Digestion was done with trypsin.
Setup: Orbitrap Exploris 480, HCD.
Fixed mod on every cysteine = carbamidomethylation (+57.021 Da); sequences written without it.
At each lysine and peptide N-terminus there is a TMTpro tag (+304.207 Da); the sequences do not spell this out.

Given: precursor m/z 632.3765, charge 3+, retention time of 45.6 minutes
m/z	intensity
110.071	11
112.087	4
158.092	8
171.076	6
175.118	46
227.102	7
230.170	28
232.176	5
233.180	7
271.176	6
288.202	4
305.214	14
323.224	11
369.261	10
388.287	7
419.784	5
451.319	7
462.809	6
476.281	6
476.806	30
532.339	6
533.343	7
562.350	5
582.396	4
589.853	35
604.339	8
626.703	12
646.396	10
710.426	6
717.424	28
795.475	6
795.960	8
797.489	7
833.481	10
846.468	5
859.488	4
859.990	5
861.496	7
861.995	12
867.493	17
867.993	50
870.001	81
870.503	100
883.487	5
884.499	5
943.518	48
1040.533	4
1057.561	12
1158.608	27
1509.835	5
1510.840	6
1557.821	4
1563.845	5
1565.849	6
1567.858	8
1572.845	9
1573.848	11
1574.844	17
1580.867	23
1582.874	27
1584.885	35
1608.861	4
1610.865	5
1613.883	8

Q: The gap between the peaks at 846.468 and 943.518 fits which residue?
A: Observed 97.050, residue mass 97.053, matched to proline (P).

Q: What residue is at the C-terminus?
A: It is arginine (R).

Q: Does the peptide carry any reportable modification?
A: Negative.

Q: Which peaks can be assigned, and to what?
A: 112.087 (immonium R-NH3); 158.092 (y1-NH3); 175.118 (y1); 271.176 (y2-NH3); 288.202 (y2); 305.214 (tag ion); 369.261 (b1^2); 419.784 (b2^2); 476.281 (y4); 476.806 (b3^2); 589.853 (b5^2); 604.339 (y5); 626.703 (prec-NH3^3); 646.396 (b6^2); 710.426 (b7^2); 717.424 (y6); 846.468 (y7); 943.518 (y8); 1040.533 (y9-NH3); 1057.561 (y9); 1158.608 (y10)

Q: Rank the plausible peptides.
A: KTNPEIQSTLR, 0.99

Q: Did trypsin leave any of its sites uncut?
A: 1 missed: after K1.

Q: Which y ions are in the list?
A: y1, y2, y4, y5, y6, y7, y8, y9 and y10.